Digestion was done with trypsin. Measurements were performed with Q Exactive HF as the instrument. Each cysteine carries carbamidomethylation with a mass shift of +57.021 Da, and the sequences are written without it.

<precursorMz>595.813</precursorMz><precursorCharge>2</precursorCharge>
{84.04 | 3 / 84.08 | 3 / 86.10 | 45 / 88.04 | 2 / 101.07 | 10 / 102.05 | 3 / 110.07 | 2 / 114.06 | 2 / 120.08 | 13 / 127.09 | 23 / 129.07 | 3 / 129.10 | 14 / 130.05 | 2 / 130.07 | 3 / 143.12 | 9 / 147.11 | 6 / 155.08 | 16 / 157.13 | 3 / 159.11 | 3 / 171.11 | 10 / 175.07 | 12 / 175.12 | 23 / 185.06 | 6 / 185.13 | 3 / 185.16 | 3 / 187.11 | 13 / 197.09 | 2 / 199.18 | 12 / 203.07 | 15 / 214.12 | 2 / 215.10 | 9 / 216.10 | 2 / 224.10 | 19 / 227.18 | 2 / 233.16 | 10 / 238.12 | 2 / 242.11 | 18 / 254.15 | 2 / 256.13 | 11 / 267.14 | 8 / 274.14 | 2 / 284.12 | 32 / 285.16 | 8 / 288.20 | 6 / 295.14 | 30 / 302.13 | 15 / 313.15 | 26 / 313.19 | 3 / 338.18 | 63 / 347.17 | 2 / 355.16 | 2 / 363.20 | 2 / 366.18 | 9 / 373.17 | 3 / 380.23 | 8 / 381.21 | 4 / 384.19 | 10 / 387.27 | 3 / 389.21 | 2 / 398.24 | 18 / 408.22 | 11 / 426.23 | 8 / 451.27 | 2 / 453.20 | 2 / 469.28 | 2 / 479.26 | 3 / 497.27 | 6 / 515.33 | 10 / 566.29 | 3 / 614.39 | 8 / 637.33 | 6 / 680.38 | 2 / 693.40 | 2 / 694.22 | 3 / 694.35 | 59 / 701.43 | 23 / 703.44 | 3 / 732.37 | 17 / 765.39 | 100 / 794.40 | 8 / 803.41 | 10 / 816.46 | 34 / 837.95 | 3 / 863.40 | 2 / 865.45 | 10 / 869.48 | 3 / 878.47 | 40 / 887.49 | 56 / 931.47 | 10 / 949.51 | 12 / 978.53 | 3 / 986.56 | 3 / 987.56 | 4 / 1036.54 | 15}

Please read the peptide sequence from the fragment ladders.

Given a precursor m/z of 595.813 and a charge of 2+, the neutral mass equals 1189.611 Da.

y series, reading in from the C-terminus, initial value water plus a proton (19.018):
y1 175.12: +156.10 = R
y2 338.18: +163.06 = Y
y3 453.20: +115.02 = D
y4 566.29: +113.09 = L/I
y5 637.33: +71.04 = A
y6 694.35: +57.02 = G
y7 765.39: +71.04 = A
y8 878.47: +113.08 = L/I
y9 949.51: +71.04 = A
y10 1036.54: +87.03 = S
The last y ion falls 154.08 short of MH+, which corresponds to perhaps G + P (order unknown)

b series (read from the N-terminus; start 1.007, a proton):
b2 155.08: +154.07 = perhaps G + P (order unknown)
b3 242.11: +87.03 = S
b4 313.15: +71.04 = A
b5 426.23: +113.08 = L/I
b6 497.27: +71.04 = A

Putting the steps together: [154.07]SALAGALDYR. This is not a full sequence. L stands for leucine or isoleucine, which have the same mass.

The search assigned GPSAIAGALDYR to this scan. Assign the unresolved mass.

Gap 154.07 -> GP (154.074)
Total: 1189.609 Da calculated, 1189.611 Da from the precursor.

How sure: very strong, 99%
Marked peaks:
175.12,y1
338.18,y2
453.20,y3
566.29,y4
637.33,y5
694.35,y6
765.39,y7
878.47,y8
949.51,y9
1036.54,y10
155.08,b2
242.11,b3
313.15,b4
426.23,b5
497.27,b6
224.10,b3-H2O
295.14,b4-H2O
408.22,b5-H2O
479.26,b6-H2O
127.09,a2
214.12,a3
285.16,a4
398.24,a5
469.28,a6
101.07,internal-AG-CO
129.07,internal-AG
157.13,internal-AI-CO
185.13,internal-AI
238.12,internal-PSA-H2O
256.13,internal-PSA
313.19,internal-AIAG
86.10,imm. L/I
88.04,imm. D